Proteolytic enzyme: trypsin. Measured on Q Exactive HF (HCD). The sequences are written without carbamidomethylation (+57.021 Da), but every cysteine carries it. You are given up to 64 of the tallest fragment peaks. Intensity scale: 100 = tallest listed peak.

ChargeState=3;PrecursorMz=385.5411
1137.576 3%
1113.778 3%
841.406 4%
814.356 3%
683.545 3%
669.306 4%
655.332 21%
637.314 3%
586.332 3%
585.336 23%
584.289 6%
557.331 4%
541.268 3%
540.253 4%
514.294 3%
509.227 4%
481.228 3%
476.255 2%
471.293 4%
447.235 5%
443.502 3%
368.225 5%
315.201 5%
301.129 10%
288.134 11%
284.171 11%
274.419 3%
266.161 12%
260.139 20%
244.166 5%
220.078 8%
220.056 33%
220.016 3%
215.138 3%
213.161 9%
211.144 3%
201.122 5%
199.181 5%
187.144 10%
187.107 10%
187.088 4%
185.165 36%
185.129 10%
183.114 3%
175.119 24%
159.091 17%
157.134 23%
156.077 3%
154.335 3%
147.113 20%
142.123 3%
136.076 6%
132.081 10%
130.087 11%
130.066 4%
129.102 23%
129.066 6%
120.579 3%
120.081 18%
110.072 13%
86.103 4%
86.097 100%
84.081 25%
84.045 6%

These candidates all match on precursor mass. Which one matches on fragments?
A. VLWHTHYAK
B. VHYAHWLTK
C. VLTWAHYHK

Answer: C

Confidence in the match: high, 99%
Annotated peaks:
* 84.081 = Imm-K-NH3
* 86.097 = Imm-L/I
* 110.072 = Imm-H
* 129.102 = y1-H2O
* 130.087 = y1-NH3
* 136.076 = Imm-Y
* 147.113 = y1
* 159.091 = Imm-W
* 185.165 = a2
* 213.161 = b2
* 266.161 = y2-H2O
* 284.171 = y2
* 447.235 = y3
* 509.227 = internal AHYH
* 584.289 = y4
* 655.332 = y5
* 841.406 = y6